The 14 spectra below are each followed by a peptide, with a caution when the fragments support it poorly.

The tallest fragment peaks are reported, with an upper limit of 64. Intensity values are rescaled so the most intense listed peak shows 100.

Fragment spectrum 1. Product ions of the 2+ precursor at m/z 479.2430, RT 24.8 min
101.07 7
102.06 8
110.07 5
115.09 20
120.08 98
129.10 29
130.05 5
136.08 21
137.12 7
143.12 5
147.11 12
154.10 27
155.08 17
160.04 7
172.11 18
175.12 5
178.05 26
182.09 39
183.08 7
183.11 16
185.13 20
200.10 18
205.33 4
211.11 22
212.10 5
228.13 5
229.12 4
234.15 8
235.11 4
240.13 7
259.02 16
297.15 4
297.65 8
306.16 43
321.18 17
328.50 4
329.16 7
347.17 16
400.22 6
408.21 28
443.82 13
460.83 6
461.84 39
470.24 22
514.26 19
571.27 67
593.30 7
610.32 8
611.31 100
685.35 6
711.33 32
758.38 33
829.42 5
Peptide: QAFPNTNR(+10), 99%
Molecular formula: C34[13C]6H62N10[15N]4O13 | Protein: Elongation factor 1-gamma (EEF1G, P26641) | Observed mass: 956.471 Da
Peak annotations:
611.31 y5
120.08 Imm-F
306.16 y5^2
182.09 b2-H2O
758.38 y6
470.24 p-H2O^2
185.13 y1
514.26 y4
172.11 a2
200.10 b2
347.17 b3
297.65 y5-NH3^2
183.08 b2-NH3
101.07 a1
593.30 y5-H2O
329.16 b3-H2O
400.22 y3
212.10 internal-PN
829.42 y7
297.15 y5-H2O^2

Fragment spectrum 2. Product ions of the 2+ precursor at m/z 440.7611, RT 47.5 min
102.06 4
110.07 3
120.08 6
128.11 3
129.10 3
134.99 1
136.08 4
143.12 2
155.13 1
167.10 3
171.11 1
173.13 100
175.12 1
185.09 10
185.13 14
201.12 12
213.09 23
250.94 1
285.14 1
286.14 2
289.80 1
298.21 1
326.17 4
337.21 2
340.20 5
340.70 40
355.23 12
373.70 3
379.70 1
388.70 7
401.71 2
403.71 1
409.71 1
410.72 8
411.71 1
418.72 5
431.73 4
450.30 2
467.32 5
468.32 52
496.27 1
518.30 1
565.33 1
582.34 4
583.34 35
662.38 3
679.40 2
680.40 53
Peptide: SLPDLGLR(+10), 99%
Molecular formula: C32[13C]6H67N7[15N]4O12 | Protein: Pyruvate carboxylase, mitochondrial (PC, P11498) | Observed mass: 879.508 Da
Peak annotations:
173.13 a2
680.40 y6
468.32 y4
340.70 y6^2
583.34 y5
213.09 internal-PD
185.13 y1
201.12 b2
355.23 y3
185.09 internal-PD-CO
326.17 internal-LPD
286.14 internal-DLG
143.12 internal-LG-CO
298.21 y2
171.11 internal-LG

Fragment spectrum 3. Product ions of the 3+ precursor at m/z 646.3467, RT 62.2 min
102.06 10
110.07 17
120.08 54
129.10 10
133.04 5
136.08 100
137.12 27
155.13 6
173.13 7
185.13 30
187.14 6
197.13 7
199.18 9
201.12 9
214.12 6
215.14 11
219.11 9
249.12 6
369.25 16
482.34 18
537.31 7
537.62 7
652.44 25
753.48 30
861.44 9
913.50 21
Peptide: VGLTNYAAAYC(cam)TGLLLAR(+10), 90%
Molecular formula: C80[13C]6H139N19[15N]4O25S | Protein: Large ribosomal subunit protein uL18 (RPL5, P46777) | Observed mass: 1936.018 Da
Peak annotations:
136.08 Imm-Y
753.48 y7
185.13 y1
652.44 y6
913.50 y8
482.34 y4
369.25 y3
215.14 internal-LT
129.10 a2
861.44 b9
197.13 internal-LT-H2O
214.12 internal-AAA
187.14 internal-LT-CO
133.04 Imm-C(cam)

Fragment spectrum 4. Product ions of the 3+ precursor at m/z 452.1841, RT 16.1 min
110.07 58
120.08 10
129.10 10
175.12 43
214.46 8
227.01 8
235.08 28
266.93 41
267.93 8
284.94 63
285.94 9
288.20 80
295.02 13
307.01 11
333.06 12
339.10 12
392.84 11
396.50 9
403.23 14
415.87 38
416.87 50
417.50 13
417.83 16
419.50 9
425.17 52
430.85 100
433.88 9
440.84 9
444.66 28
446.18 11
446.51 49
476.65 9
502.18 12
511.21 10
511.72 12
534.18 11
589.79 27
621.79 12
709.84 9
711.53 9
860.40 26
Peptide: NHEEEM(ox)KDLR, carrying a calcium ion in place of two protons (+37.947 Da) at an undetermined site, 35%; none of these, 65%
Observed mass: 1353.530 Da
Peak annotations:
430.85 p-CH4SO^3
288.20 y2
110.07 Imm-H
446.51 p-NH3^3
175.12 y1
235.08 b2-NH3
403.23 y3
339.10 b5^2
446.18 p-H2O^3
534.18 b8^2

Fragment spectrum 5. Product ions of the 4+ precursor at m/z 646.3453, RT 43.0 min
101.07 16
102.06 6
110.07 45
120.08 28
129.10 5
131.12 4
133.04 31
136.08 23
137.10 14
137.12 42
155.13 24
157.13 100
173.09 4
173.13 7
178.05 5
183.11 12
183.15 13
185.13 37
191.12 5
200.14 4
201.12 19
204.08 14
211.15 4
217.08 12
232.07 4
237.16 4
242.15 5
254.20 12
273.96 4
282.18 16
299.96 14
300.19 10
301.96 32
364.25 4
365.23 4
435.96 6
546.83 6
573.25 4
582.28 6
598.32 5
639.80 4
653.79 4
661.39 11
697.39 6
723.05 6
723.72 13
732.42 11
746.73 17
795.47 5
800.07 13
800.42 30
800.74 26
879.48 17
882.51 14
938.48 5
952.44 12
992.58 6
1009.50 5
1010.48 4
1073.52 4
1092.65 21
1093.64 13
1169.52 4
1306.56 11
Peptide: ALC(cam)AEADR(+10)LQQSHPLSATQIQVK(+8), 90%
Molecular formula: C96[13C]12H182N28[15N]6O36S | Protein: Spectrin alpha chain, non-erythrocytic 1 (SPTAN1, Q13813) | Observed mass: 2581.352 Da
Peak annotations:
157.13 a2
110.07 Imm-H
137.12 y1-H2O
185.13 b2
133.04 Imm-C(cam)
155.13 y1
1092.65 y10
746.73 y20^3
101.07 Imm-Q
882.51 y8
800.07 y21^3
254.20 y2
102.06 Imm-E
546.83 y10^2
723.05 y19^3
795.47 y7
1010.48 b9
365.23 y3-NH3

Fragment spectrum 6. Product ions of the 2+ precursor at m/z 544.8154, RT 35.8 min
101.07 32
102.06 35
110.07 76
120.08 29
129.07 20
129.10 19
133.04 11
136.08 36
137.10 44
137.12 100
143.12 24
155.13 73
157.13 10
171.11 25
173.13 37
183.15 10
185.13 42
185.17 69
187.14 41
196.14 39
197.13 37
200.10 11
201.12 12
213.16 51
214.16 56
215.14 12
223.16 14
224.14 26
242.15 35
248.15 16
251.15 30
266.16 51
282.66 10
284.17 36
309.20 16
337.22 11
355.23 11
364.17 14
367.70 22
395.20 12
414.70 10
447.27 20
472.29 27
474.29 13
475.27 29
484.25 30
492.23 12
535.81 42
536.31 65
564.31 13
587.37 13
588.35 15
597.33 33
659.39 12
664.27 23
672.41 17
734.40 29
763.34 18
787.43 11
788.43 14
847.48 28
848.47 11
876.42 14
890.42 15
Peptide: QLLHLAEEK(+8), 99%
Molecular formula: C42[13C]6H81N11[15N]2O15 | Protein: Vigilin (HDLBP, Q00341) | Observed mass: 1087.616 Da
Peak annotations:
137.12 y1-H2O
110.07 Imm-H
155.13 y1
536.31 p-NH3^2
214.16 a2
266.16 y2-H2O
185.13 internal-LA
535.81 p-H2O^2
284.17 y2
102.06 Imm-E
242.15 b2
597.33 y5
101.07 a1
251.15 internal-LH
484.25 y4
475.27 b4-NH3
734.40 y6
847.48 y7
224.14 b2-H2O
367.70 y6^2
588.35 b5-NH3
223.16 internal-LH-CO
788.43 b7-NH3
587.37 b5-H2O
474.29 b4-H2O
659.39 b6-NH3
395.20 y3-H2O
337.22 b3-H2O
355.23 b3
157.13 internal-LA-CO

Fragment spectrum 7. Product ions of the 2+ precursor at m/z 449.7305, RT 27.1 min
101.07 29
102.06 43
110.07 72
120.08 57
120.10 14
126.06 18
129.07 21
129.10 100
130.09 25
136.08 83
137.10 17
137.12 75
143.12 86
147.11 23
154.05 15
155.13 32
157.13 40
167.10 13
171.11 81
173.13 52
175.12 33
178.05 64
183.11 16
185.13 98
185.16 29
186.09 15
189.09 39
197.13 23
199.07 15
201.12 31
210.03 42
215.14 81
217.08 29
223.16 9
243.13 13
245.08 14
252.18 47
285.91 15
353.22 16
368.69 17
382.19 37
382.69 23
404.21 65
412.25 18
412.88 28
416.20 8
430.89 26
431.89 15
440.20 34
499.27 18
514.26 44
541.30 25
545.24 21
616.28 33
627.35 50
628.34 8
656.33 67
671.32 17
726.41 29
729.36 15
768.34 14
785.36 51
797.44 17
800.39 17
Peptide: LEDELNR(+10), 99%
Molecular formula: C30[13C]6H61N7[15N]4O15 | Observed mass: 897.446 Da
Peak annotations:
185.13 y1
215.14 a2
656.33 y5
785.36 y6
102.06 Imm-E
541.30 y4
412.25 y3
768.34 y6-NH3
243.13 b2

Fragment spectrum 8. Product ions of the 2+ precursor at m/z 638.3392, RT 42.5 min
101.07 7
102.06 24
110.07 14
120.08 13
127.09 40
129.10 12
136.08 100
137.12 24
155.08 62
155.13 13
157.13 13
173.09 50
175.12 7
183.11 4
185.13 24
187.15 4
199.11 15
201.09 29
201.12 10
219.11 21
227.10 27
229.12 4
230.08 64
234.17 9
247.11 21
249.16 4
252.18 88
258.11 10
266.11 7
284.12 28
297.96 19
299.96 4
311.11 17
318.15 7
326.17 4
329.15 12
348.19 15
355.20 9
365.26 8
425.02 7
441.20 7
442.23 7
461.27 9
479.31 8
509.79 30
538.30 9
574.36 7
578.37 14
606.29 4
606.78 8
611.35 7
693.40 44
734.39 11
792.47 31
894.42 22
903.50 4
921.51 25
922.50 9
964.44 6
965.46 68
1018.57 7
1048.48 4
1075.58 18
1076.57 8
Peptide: AEGPEVDVNLPK(+8), 99%
Molecular formula: C49[13C]6H90N12[15N]2O20 | Protein: Neuroblast differentiation-associated protein AHNAK (AHNAK, Q09666) | Observed mass: 1274.664 Da
Peak annotations:
252.18 y2
173.09 a2
693.40 y6
792.47 y7
509.79 y9^2
201.09 b2
284.12 internal-EGP
921.51 y8
137.12 y1-H2O
102.06 Imm-E
1075.58 y10
578.37 y5
155.13 y1
329.15 internal-DVN
258.11 b3
234.17 y2-H2O
538.30 y10^2
479.31 y4
365.26 y3
441.20 internal-PEVD
442.23 internal-DVNL
266.11 internal-EGP-H2O
1018.57 y9
903.50 y8-H2O
326.17 internal-PEV

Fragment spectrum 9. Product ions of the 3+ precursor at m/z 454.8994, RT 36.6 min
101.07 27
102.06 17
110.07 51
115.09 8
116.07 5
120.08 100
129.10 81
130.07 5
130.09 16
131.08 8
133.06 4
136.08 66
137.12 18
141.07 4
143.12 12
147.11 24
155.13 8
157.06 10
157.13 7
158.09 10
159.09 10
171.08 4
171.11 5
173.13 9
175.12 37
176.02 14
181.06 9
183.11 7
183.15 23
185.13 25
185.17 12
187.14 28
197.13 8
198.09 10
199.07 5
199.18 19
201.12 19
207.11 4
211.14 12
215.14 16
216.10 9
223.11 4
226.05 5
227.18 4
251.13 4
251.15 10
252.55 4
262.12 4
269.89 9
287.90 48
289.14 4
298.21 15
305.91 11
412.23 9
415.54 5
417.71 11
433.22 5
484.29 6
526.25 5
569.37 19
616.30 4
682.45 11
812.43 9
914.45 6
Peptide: TPLHNDNSWIR(+10), 65%; none of these, 35%
Observed mass: 1361.676 Da
Peak annotations:
110.07 Imm-H
185.13 y1
298.21 y2
159.09 Imm-W
484.29 y3
914.45 y7
171.11 a2
526.25 y8^2

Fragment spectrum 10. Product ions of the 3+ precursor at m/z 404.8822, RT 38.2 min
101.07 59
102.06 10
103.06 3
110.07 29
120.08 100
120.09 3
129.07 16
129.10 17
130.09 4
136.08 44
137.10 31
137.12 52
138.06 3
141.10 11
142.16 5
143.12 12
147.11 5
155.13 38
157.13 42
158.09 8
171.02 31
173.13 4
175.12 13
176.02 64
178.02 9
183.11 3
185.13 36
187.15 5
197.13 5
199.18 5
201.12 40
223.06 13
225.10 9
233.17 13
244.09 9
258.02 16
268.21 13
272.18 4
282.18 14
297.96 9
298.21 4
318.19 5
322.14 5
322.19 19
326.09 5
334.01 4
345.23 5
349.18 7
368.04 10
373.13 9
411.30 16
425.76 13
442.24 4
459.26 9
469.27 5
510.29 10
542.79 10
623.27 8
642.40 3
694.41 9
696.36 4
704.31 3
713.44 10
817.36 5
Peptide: GAM(ox)SHALNFIK(+8), 90%
Molecular formula: C47[13C]6H85N13[15N]2O15S | Protein: Villin-1 (VIL1, P09327) | Observed mass: 1211.625 Da
Peak annotations:
120.08 Imm-F
101.07 a2
137.12 y1-H2O
155.13 y1
110.07 Imm-H
322.19 internal-HAL
129.07 b2
268.21 y2
425.76 y7^2
542.79 y9^2
713.44 y6
469.27 y8^2
642.40 y5

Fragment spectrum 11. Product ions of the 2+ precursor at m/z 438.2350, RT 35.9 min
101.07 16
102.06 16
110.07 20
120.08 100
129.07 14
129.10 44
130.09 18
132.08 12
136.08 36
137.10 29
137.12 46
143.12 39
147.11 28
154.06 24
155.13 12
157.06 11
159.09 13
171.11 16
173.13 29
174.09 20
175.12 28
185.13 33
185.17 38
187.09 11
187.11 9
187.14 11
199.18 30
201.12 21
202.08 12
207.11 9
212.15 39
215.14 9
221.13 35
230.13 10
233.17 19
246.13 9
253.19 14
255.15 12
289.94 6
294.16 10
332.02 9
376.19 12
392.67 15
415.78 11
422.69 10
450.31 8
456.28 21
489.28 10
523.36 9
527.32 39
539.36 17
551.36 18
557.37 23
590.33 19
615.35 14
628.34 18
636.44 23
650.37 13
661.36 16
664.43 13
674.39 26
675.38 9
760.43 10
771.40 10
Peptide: NSFASALR(+10), 65%; none of these, 35%
Observed mass: 874.455 Da
Peak annotations:
120.08 Imm-F
527.32 y5
185.13 y1
674.39 y6
456.28 y4
174.09 a2
202.08 b2

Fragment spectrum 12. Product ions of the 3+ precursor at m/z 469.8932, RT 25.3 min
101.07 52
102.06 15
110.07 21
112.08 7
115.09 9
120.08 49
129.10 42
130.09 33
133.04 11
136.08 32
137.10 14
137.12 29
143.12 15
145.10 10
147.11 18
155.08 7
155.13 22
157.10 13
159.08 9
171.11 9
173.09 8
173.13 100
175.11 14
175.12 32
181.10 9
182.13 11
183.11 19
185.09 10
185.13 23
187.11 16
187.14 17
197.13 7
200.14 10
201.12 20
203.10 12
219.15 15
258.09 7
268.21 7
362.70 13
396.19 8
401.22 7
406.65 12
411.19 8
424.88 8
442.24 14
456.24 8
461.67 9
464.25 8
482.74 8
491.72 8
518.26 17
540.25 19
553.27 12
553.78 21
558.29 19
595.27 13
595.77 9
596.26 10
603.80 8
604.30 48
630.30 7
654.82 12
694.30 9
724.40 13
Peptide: SLQPC(cam)EC(cam)HQIK(+8), 55%; none of these, 45%
Observed mass: 1406.658 Da
Peak annotations:
173.13 a2
101.07 Imm-Q
137.12 y1-H2O
155.13 y1
110.07 Imm-H
201.12 b2
540.25 y8^2
183.11 b2-H2O
102.06 Imm-E
595.27 y9-H2O^2
133.04 Imm-C(cam)
595.77 y9-NH3^2
491.72 y7^2
268.21 y2

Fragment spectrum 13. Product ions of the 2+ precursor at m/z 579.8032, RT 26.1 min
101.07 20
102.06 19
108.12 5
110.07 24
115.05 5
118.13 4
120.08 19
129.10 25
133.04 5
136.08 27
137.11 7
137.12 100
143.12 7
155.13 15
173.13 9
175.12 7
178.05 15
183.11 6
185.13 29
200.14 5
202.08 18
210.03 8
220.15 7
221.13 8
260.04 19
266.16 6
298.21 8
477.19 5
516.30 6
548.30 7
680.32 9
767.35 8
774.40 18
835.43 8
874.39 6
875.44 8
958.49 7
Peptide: K(+8)M(ox)TPSYEIR(+10), 99%
Molecular formula: C37[13C]12H81N7[15N]6O16S | Protein: ATP-dependent RNA helicase A (DHX9, Q08211) | Observed mass: 1157.592 Da
Peak annotations:
185.13 y1
136.08 Imm-Y
102.06 Imm-E
774.40 y6
298.21 y2
875.44 y7
220.15 b2-CH4SO
958.49 y8-CH4SO

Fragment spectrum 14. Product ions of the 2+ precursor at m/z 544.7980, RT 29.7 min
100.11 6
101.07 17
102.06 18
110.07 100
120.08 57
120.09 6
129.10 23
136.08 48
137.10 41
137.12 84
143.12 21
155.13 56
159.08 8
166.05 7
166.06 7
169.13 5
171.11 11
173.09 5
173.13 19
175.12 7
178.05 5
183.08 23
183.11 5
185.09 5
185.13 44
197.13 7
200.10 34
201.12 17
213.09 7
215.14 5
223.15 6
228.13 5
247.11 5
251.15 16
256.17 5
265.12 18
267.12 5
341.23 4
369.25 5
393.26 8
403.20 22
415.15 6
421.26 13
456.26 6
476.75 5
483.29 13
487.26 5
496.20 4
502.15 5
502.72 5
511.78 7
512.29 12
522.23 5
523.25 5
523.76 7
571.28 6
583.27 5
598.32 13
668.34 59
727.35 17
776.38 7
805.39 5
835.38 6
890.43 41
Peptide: GLIHPDDSVK(+8), 99%
Molecular formula: C41[13C]6H77N11[15N]2O16 | Protein: 26S proteasome non-ATPase regulatory subunit 5 (PSMD5, Q16401) | Observed mass: 1087.581 Da
Peak annotations:
110.07 Imm-H
137.12 y1-H2O
668.34 y6
155.13 y1
403.20 y7^2
143.12 a2
421.26 b4
171.11 b2
393.26 a4
456.26 y4
415.15 internal-PDDS
835.38 b8
571.28 y5
805.39 y7
341.23 y3

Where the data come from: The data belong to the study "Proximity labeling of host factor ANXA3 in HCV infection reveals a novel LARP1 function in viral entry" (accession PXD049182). Sample conditions: organism: Homo sapiens; hepatitis C virus; strain: Huh7.5; material: cell lysate streptavidin pull-down; extract: biotinylated proteins, streptavidin enrichment, in-gel trypsin digest. Enzyme used for proteolysis: trypsin. Spectra from Q Exactive, fragmentation method HCD.